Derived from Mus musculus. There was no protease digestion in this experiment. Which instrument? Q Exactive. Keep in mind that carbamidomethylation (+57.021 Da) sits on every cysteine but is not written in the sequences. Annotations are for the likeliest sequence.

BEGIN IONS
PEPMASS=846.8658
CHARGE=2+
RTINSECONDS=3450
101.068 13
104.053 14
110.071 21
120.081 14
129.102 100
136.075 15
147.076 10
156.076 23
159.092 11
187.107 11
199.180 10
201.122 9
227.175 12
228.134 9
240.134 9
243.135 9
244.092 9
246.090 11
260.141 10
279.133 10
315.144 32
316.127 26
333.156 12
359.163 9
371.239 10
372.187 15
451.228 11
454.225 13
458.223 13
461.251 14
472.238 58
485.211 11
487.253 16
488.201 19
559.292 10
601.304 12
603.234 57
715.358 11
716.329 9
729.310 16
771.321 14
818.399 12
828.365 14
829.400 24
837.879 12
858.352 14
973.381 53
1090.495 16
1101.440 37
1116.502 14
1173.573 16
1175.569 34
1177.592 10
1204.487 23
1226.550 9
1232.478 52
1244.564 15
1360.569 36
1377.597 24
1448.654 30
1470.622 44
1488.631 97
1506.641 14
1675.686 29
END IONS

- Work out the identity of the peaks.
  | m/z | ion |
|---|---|
| 333.156 | y2 +QW |
| 461.251 | y3 +K |
| 1090.495 | y9 |
| 1448.654 | y12 +SRD |
| 603.234 | b5 |
| 771.321 | b7 +PA |
| 858.352 | b8 +S |
| 973.381 | b9 +D |
| 1101.440 | b10 +Q |
| 1232.478 | b11 +M |
| 1360.569 | b12 +K |
| 1488.631 | b13 +Q |
| 315.144 | y2-H2O |
| 316.127 | y2-NH3 |
| 1470.622 | b13-H2O |
| 1204.487 | a11 |
| 244.092 | int(DQ) |
| 260.141 | int(MK) |
| 359.163 | int(DSR) |
| 104.053 | immonium M |
| 159.092 | immonium W |

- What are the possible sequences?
  [Acetyl]-SDSRDPASDQMKQW [99%]